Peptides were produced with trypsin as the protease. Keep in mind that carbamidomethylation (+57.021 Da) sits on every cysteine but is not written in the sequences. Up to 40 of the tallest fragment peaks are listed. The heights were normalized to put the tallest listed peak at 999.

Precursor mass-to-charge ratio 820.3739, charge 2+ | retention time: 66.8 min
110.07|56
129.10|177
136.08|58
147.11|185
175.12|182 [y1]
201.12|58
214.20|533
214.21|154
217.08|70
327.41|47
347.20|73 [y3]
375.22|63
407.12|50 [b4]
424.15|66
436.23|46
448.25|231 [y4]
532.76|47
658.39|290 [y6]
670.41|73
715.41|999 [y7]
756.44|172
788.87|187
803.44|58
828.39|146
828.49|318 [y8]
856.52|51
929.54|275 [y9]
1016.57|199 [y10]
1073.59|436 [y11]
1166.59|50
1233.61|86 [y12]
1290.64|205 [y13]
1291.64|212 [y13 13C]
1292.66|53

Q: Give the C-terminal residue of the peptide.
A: That is arginine (R).

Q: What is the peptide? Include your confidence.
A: SDM(+15.99)GCGSTIGPITATR
How sure: 99%
Alternatives: none found

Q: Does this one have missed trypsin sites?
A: No site was missed.